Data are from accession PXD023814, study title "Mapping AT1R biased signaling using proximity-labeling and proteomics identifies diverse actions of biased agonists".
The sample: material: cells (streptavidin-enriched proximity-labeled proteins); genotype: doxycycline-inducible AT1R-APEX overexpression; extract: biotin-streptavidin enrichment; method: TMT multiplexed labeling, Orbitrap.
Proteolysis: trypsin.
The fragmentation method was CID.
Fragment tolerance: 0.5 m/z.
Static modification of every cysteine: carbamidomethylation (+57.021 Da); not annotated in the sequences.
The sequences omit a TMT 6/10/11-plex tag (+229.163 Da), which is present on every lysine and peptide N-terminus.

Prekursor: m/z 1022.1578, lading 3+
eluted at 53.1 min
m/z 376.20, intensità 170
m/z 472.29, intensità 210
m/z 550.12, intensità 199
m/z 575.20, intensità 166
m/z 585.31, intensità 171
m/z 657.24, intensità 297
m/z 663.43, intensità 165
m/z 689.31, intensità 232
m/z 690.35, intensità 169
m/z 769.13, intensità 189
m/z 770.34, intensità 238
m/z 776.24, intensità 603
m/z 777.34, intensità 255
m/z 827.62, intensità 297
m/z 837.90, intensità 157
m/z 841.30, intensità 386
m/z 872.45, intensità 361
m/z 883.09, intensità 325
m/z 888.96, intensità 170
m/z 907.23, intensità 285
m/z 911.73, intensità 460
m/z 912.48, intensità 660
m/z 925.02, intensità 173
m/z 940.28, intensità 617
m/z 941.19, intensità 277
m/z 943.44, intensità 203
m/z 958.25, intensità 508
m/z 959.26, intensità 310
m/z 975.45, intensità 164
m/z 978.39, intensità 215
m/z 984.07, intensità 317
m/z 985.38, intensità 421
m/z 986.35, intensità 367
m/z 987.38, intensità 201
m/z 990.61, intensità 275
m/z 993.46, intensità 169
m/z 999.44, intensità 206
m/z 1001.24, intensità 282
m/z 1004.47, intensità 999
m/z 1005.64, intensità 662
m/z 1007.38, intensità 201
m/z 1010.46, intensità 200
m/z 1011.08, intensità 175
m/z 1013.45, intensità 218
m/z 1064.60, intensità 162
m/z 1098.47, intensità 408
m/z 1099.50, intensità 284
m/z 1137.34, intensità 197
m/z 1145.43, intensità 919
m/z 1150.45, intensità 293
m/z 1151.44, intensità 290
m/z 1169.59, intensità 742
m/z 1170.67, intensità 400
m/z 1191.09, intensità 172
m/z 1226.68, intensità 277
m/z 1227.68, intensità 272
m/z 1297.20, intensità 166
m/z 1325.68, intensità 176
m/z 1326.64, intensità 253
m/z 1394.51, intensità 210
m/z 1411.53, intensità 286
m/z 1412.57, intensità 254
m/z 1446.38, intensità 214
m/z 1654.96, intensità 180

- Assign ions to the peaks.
  575.20 y5 | 689.31 y6 +N | 776.24 y7 +S | 907.23 y8 +M | 1150.45 y10 +EN | 1411.53 y12 +NF | 984.07 y17^2 | 1297.20 y23^2 | 472.29 b2 +IE | 872.45 b6 | 985.38 b7 +L | 1098.47 b8 +L | 1226.68 b9 +Q | 1325.68 b10 +V | 663.43 b10^2 | 827.62 b13^2 +NDV | 958.25 b15^2 +NF | 1145.43 b18^2 +ENM | 1394.51 y12-17 | 1013.45 b16-18^2 | 777.34 y7 iso1 | 1099.50 b8 iso1 | 1412.57 y12 iso1

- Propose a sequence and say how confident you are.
  IEPGDMLLQVNDVNFENMSNDDAVR
Estimated confidence: high, 99%
Other possibilities: none in contention

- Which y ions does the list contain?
  y5, y6, y7, y8, y10, y12, y17 and y23.

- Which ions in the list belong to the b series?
  b2, b6, b7, b8, b9, b10, b13, b15 and b18.

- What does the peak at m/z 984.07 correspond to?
  What appears at m/z 984.07 is y17^2, namely the last 17 residues (QVNDVNFENMSNDDAVR), charge 2+.